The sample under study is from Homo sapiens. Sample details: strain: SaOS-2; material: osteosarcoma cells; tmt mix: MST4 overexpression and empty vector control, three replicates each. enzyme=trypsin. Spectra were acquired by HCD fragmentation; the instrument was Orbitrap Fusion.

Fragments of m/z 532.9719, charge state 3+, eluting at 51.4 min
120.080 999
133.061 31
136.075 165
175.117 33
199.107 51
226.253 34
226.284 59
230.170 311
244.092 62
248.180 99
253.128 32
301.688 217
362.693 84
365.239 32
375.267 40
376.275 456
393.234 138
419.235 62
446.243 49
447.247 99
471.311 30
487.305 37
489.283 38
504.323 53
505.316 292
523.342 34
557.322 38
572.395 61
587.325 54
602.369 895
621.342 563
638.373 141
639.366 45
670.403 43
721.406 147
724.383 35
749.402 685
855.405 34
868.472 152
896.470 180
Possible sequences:
  [TMT6plex]-YLDQFVPEK[TMT6plex]	secure, 99%
Modified residues: a TMT 6/10/11-plex tag on the N-terminus and a TMT 6/10/11-plex tag on K9
Chemical formula: C70[13C]8H119N13[15N]2O20
Calculated mass: 1595.8965 Da
Mass error: -1.6 ppm
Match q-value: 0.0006
Source protein: Poly(ADP-ribose) glycohydrolase (PARG, Q86W56)
Residues: 832-840
Protein's organism: Homo sapiens
Order not shown by the fragments: L2-D3
Interpreted peaks: [(376.28, "y1+"), (505.32, "y2+"), (602.37, "y3+"), (301.69, "y3++"), (393.23, "b1+"), (621.34, "b3+"), (749.40, "b4+"), (896.47, "b5+"), (487.31, "y2-H2O+"), (365.24, "a1+"), (721.41, "a4+"), (868.47, "a5+"), (244.09, "int DQ"), (120.08, "F immonium"), (136.08, "Y immonium"), (230.17, "whole tag")]